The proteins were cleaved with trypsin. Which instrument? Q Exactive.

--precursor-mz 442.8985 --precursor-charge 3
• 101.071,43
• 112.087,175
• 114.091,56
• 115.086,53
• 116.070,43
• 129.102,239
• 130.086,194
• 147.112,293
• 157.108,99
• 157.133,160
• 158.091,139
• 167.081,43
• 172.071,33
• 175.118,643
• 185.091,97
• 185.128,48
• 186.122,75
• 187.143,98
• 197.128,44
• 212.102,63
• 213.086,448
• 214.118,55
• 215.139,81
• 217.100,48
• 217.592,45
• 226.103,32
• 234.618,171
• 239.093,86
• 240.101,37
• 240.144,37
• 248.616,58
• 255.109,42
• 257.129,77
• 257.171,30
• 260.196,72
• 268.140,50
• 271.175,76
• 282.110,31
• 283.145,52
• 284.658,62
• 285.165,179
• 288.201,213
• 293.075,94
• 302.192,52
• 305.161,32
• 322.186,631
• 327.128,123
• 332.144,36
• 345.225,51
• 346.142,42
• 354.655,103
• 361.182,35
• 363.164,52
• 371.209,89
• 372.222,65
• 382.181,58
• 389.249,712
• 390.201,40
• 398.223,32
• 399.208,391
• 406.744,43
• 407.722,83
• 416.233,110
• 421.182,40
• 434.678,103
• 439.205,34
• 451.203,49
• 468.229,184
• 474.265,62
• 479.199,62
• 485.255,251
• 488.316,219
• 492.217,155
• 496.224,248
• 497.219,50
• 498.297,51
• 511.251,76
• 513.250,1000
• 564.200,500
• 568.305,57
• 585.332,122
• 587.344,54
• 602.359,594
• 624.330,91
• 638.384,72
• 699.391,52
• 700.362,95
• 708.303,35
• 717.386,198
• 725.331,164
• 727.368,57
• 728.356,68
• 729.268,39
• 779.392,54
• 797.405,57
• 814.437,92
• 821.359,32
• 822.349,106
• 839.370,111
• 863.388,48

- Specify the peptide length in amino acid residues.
  11 residues long.

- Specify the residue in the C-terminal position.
  R (arginine).

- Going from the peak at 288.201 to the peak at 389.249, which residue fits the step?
  For a gap of 101.048, the match is threonine (T), with residue mass 101.048.

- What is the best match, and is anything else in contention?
  RQNNPDNVTLR
ID confidence: 0.99

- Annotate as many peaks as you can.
  175.118 y1
288.201 y2
389.249 y3
488.316 y4
602.359 y5
717.386 y6
814.437 y7
407.722 y7++
285.165 b2
399.208 b3
513.250 b4
257.129 b4++
725.331 b6
363.164 b6++
839.370 b7
157.108 y1-H2O
158.091 y1-NH3
271.175 y2-NH3
372.222 y3-NH3
186.122 y3-H2O++
585.332 y5-NH3
700.362 y6-NH3
797.405 y7-NH3
268.140 b2-NH3
382.181 b3-NH3
496.224 b4-NH3
248.616 b4-NH3++
708.303 b6-NH3
354.655 b6-NH3++
821.359 b7-H2O
822.349 b7-NH3
257.171 a2
371.209 a3
485.255 a4
185.091 PD-CO internal
187.143 TL-CO internal
197.128 TL-H2O internal
212.102 NP internal
213.086 PD internal
214.118 NV internal
215.139 TL internal
327.128 NPD internal
101.071 imm Q
112.087 imm R-NH3

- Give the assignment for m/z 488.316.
  The peak at m/z 488.316 comes from y4, that is, the last 4 residues (VTLR), charge 1+.

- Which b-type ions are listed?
  b2, b3, b4, b6 and b7.

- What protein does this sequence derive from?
  Nucleotidyl transferase AbiEii/AbiGii toxin family protein (NITMOv2_3122, A0A0K2GEZ1), residues 98 to 108.

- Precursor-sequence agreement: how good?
  m/z (calc) = 442.9006; error = -4.8 ppm.